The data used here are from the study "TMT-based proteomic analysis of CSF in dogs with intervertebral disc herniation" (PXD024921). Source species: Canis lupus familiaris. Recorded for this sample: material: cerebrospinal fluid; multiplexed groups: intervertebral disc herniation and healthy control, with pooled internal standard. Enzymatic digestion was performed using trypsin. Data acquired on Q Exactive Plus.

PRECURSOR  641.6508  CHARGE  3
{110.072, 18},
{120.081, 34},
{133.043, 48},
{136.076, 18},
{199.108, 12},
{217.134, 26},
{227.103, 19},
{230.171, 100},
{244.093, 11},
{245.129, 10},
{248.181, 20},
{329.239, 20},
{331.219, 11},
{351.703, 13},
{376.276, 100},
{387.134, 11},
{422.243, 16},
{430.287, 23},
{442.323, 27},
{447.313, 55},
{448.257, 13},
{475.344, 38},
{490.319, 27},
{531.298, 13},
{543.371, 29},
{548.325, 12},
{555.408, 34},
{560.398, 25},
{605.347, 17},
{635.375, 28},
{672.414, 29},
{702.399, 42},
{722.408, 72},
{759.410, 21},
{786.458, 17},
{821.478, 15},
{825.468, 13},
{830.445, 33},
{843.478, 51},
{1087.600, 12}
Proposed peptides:
1) ADLDQYELLC[+57.0215]PDNK[+229.1629], 85%
2) something unlisted, 15%
PTMs: carbamidomethylation on C10 and a TMT 6/10/11-plex tag on K14
Calculated mass: 1921.9294 Da
Matched intensity: 32%
Bonds covered: 4 of 13
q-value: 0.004
Observed mass: 1921.931 Da
Stretches of unproven order: A1-C10
Peak labels:
376.276  y1
490.319  y2
605.347  y3
702.399  y4
351.703  y4(2+)
133.043  C(cam) immonium
136.076  Y immonium
230.171  cleaved tag